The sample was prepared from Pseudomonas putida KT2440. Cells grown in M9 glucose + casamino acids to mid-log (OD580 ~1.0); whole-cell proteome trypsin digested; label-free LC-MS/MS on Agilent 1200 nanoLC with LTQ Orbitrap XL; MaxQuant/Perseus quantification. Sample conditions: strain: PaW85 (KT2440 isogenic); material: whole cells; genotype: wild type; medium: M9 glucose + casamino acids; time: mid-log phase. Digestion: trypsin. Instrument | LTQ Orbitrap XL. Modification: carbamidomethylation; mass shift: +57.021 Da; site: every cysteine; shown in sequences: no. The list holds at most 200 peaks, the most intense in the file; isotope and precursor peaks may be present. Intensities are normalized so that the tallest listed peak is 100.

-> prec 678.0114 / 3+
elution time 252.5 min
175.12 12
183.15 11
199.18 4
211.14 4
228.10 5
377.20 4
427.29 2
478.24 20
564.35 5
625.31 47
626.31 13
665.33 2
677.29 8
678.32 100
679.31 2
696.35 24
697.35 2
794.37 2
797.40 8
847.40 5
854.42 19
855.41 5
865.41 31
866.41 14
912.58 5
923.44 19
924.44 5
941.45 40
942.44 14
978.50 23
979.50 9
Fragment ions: 175.12 (y1), 377.20 (y3), 478.24 (y4), 625.31 (y5), 626.31 (y5 M+1), 665.33 (b6), 696.35 (y6), 697.35 (y6 M+1), 797.40 (y7), 847.40 (b8-H2O), 854.42 (y8), 865.41 (b8), 866.41 (b8 M+1), 923.44 (y9-H2O), 924.44 (y9-H2O M+1), 941.45 (y9), 978.50 (b9), 979.50 (b9 M+1)
Putative peptide: APYGLYAELLSGTAFTMAR [0.99]
Chemical formula: C93H142N22O27S
Theoretical neutral mass: 2031.0135 Da
Precursor error: -0.6 ppm
Explained intensity: 64%
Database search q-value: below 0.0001
Observed mass: 2031.012 Da
Order not shown by the fragments: A1-Y6, A7-E8, M17-A18